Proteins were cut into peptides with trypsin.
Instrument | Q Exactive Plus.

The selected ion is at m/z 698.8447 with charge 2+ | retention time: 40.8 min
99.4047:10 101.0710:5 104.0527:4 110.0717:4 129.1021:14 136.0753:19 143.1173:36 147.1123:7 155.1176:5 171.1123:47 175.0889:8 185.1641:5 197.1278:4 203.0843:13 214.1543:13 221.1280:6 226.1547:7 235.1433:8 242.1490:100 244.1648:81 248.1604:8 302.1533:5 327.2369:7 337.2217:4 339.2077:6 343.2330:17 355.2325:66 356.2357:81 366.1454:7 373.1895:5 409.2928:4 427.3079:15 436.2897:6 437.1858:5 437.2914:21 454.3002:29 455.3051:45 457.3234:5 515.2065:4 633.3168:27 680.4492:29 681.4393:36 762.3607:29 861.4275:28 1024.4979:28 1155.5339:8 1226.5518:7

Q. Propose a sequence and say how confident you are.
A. AVAMYVEGNDVTK [very high, 99%]

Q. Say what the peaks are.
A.
| m/z | ion |
|---|---|
| 104.05 | M immonium |
| 129.10 | y1-H2O |
| 136.08 | Y immonium |
| 143.12 | a2 |
| 147.11 | y1 |
| 171.11 | b2 |
| 214.15 | a3 |
| 242.15 | b3 |
| 248.16 | y2 |
| 302.15 | int(VAM) |
| 366.15 | int(AMY) |
| 373.19 | b4 |
| 633.32 | y6 |
| 762.36 | y7 |
| 861.43 | y8 |
| 1024.50 | y9 |
| 1155.53 | y10 |